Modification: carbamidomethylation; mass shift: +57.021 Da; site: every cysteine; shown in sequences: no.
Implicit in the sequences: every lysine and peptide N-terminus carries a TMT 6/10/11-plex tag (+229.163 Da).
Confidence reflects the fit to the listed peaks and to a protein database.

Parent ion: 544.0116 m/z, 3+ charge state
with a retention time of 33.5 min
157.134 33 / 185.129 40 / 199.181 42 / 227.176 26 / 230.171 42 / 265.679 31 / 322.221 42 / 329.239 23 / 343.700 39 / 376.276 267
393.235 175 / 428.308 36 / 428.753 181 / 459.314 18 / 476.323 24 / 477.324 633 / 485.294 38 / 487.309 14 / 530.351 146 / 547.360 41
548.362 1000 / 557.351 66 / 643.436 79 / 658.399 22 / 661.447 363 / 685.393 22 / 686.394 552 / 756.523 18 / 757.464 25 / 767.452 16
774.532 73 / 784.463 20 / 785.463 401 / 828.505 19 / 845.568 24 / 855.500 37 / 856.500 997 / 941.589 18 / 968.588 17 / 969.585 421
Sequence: VVEEVALIATK (prob. 99%)
Formula: C69[13C]8H134N14[15N]2O21
Calculated mass: 1629.0119 Da
Explained intensity: 90%
Backbone bonds with an ion: 10 of 10
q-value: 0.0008
Species: Chlamydomonas reinhardtii
Neutral mass: 1629.013 Da
Residues the ladder does not order: none
Fragment ions: 376.28: y1 | 477.32: y2 | 548.36: y3 | 661.45: y4 | 774.53: y5 | 845.57: y6 | 329.24: b1 | 428.31: b2 | 557.35: b3 | 686.39: b4 | 785.46: b5 | 856.50: b6 | 969.59: b7 | 459.31: y2-H2O | 530.35: y3-H2O | 265.68: y3-H2O++ | 643.44: y4-H2O | 322.22: y4-H2O++ | 756.52: y5-H2O | 767.45: b5-H2O | 658.40: a4 | 757.46: a5 | 828.51: a6 | 941.59: a7 | 157.13: internal AL-CO | 185.13: internal AL | 199.18: internal LI-CO | 227.18: internal LI | 230.17: intact tag

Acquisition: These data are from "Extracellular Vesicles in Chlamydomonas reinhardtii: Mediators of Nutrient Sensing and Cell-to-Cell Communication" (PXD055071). The sample was taken from Chlamydomonas reinhardtii. Conditions of this sample: material: extracellular vesicles from culture medium. Digestion protease: trypsin. Mass spectrometer: Orbitrap Fusion. Fragmentation method: HCD.